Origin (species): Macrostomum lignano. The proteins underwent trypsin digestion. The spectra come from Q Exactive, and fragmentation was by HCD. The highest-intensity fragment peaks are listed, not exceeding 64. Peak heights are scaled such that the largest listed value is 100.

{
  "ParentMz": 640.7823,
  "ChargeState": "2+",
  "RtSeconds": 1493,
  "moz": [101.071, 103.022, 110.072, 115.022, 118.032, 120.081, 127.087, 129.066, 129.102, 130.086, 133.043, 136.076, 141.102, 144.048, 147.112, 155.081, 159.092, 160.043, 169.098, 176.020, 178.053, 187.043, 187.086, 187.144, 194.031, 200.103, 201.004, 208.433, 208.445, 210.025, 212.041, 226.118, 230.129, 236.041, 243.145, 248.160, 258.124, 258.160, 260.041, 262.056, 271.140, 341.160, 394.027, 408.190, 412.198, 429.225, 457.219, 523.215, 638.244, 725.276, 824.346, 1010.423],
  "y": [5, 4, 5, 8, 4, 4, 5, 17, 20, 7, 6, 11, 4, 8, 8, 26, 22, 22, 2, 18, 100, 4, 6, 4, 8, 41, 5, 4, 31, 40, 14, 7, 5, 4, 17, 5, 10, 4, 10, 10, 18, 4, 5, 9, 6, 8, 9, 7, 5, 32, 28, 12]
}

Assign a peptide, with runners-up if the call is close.
AGAAWVSDDC[+57.0215]TK
Chance of being right: 0.99
Other contenders: -

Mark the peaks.
200.103 (b3), 725.276 (y6), 824.346 (y7), 159.092 (W immonium), 129.102 (y1-H2O), 271.140 (b4), 129.066 (b2), 243.145 (a4), 1010.423 (y8), 408.190 (y3), 457.219 (b5), 147.112 (y1), 429.225 (a5), 523.215 (y4), 130.086 (y1-NH3), 133.043 (C(cam) immonium), 248.160 (y2), 638.244 (y5), 101.071 (a2)

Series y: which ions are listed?
y1, y2, y3, y4, y5, y6, y7 and y8.

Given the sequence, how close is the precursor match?
Calculated m/z: 640.7824; error: -0.2 ppm.